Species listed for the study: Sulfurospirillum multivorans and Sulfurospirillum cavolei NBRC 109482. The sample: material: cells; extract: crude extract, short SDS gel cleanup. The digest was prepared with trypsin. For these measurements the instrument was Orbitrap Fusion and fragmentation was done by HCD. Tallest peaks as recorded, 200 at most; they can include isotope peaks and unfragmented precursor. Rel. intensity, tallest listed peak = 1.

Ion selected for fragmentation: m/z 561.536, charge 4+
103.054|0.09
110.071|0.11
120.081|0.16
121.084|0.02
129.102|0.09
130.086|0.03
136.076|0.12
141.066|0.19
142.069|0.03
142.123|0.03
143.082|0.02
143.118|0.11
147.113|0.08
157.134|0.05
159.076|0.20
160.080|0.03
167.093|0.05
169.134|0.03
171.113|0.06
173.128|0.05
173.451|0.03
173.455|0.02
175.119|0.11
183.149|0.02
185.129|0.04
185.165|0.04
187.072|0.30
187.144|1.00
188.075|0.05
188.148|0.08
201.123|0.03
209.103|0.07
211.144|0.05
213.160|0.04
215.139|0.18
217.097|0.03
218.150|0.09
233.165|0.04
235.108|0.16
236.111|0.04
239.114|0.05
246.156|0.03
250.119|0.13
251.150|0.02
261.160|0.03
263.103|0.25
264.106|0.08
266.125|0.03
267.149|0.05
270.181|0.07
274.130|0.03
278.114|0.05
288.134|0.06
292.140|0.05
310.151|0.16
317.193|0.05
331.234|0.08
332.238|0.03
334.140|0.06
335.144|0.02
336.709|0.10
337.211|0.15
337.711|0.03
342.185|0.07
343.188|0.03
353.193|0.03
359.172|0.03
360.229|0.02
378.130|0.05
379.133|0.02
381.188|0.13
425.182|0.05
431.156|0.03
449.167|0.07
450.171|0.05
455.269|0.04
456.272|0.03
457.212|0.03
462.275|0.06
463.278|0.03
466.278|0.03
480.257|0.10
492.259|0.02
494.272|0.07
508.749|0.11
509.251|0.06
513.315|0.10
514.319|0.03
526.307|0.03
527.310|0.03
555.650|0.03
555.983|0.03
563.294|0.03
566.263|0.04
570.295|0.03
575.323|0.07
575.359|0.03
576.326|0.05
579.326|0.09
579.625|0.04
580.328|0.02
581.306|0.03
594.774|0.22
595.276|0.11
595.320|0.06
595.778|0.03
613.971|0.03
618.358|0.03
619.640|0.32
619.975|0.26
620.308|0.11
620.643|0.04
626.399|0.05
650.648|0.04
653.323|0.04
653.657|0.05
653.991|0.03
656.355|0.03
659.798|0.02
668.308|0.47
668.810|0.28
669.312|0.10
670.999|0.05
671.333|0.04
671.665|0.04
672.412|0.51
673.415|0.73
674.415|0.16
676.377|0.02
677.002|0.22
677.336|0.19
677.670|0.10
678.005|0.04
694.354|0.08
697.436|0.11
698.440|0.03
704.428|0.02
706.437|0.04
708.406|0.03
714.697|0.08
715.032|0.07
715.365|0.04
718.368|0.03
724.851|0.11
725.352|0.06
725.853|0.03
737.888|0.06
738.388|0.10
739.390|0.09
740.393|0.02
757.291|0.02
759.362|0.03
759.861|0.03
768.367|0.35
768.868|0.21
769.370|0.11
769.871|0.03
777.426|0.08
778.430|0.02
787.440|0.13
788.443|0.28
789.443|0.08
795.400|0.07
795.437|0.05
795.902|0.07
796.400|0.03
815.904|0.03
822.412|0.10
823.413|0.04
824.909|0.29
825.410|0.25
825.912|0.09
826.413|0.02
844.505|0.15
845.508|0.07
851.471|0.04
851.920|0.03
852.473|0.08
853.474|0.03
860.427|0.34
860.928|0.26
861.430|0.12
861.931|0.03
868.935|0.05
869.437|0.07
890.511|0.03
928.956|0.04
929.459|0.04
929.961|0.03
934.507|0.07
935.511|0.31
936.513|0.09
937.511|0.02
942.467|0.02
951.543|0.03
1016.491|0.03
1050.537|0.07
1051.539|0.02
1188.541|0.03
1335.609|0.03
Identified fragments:
  175.119 y1 +R
  246.156 y2 +A
  317.193 y3 +A
  480.257 y4 +Y
  579.326 y5 +V
  694.354 y6 +D
  822.412 y7 +Q
  1016.491 y8 +H[+57.0215]
  508.749 y8 2+
  566.263 y9 2+ +D
  1188.541 y10 +G
  594.774 y10 2+
  1335.609 y11 +F
  668.308 y11 2+
  724.851 y12 2+ +I
  768.367 y13 2+ +S
  824.909 y14 2+ +L
  860.427 y15 2+ +A
  928.956 y16 2+ +H
  619.640 y16 3+
  653.323 y17 3+ +T
  677.002 y18 3+ +A
  714.697 y19 3+ +L
  215.139 b2 +TL
  595.320 b6
  708.406 b7 +L
  795.437 b8 +S
  659.798 y11-NH3 2+
  759.362 y13-H2O 2+
  815.904 y14-H2O 2+
  851.920 y15-NH3 2+
  777.426 b8-H2O
  890.511 b9-H2O
  187.144 a2
  143.082 int. AA
  157.134 int. LA-CO
  173.128 int. LS-CO
  185.129 int. LA
  201.123 int. LS
  209.103 int. HA
  233.165 int. IF-CO
  235.108 int. YA
  239.114 int. TH
  261.160 int. IF
  292.140 int. ATH-H2O
  310.151 int. ATH
  381.188 int. ATHA
  110.071 H immonium
  120.081 F immonium
  136.076 Y immonium
  121.084 F immonium 13C
  188.148 a2 13C
  236.111 int. YA 13C
  509.251 y8 2+ 13C
  580.328 y5 13C
  595.276 y10 2+ 13C
  595.778 y10 2+ 13C2
  619.975 y16 3+ 13C
  620.308 y16 3+ 13C2
  620.643 y16 3+ 13C3
  653.657 y17 3+ 13C
  653.991 y17 3+ 13C2
  668.810 y11 2+ 13C
  669.312 y11 2+ 13C2
  677.336 y18 3+ 13C
  677.670 y18 3+ 13C2
  678.005 y18 3+ 13C3
  715.032 y19 3+ 13C
  715.365 y19 3+ 13C2
  725.352 y12 2+ 13C
  725.853 y12 2+ 13C2
  759.861 y13-H2O 2+ 13C
  768.868 y13 2+ 13C
  769.370 y13 2+ 13C2
  769.871 y13 2+ 13C3
  778.430 b8-H2O 13C
  823.413 y7 13C
  825.410 y14 2+ 13C
  825.912 y14 2+ 13C2
  826.413 y14 2+ 13C3
  860.928 y15 2+ 13C
  861.430 y15 2+ 13C2
  861.931 y15 2+ 13C3
  929.459 y16 2+ 13C
  929.961 y16 2+ 13C2
Best match: TLATHALSIFGDH[+57.0215]QDVYAAR
Posterior probability: 90%
Mods: carbamidomethylation on H13
Formula: C99H151N29O31
Monoisotopic mass: 2242.1131 Da
Explained intensity: 53%
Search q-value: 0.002
Protein match: Pyruvate-ferredoxin/flavodoxin oxidoreductase (por, A0AA86AQI5)
Neutral mass: 2242.115 Da
Order not fixed by the main ion series: none